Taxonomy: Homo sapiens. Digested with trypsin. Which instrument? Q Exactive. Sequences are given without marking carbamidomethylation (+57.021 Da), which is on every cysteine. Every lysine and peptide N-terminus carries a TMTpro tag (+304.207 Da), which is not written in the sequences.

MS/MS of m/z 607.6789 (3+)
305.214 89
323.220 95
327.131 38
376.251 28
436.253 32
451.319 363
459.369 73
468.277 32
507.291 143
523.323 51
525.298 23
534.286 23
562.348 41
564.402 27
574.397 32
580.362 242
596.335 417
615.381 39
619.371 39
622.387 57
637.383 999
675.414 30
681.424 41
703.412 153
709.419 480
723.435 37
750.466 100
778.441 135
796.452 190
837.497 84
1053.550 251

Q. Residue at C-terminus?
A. Lysine, K.

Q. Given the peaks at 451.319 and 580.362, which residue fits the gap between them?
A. Gap 129.043: glutamate (E), residue mass 129.043.

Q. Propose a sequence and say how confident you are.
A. YGAISTSSLGEK 0.99

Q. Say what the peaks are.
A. [(451.319, "y1"), (580.362, "y2"), (637.383, "y3"), (750.466, "y4"), (837.497, "y5"), (468.277, "b1"), (525.298, "b2"), (596.335, "b3"), (709.419, "b4"), (796.452, "b5"), (562.348, "y2-H2O"), (619.371, "y3-H2O"), (507.291, "b2-H2O"), (778.441, "b5-H2O"), (1053.550, "b8-H2O"), (681.424, "a4"), (305.214, "tag ion")]

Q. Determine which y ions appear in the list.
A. y1, y2, y3, y4 and y5.